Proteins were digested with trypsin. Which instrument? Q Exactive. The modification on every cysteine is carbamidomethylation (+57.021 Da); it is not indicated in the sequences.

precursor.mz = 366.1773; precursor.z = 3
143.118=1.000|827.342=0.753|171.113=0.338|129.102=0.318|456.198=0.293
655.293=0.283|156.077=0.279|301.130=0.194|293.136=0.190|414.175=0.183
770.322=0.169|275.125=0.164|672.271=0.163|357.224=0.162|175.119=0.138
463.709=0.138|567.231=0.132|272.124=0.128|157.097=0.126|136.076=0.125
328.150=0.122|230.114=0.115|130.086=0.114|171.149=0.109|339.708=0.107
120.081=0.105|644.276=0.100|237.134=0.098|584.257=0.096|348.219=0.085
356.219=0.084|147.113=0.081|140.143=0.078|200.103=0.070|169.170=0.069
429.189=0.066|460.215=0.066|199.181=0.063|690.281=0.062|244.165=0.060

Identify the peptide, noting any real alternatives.
1. AVVGDAQYHH: very high, 99%

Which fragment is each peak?
internal VG-CO = 129.102; imm Y = 136.076; a2 = 143.118; y1 = 156.077; internal VG = 157.097; b2 = 171.113; internal AQ = 200.103; internal VGD = 272.124; y2-H2O = 275.125; y2 = 293.136; internal YH = 301.130; y5++ = 328.150; y7++ = 414.175; internal QYH = 429.189; y3 = 456.198; y8++ = 463.709; y4-NH3 = 567.231; y4 = 584.257; y5 = 655.293; y6 = 770.322; y7 = 827.342

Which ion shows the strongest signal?
m/z 143.118, ion a2, the first 2 residues (AV), charge 1+, minus CO.

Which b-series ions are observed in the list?
b2.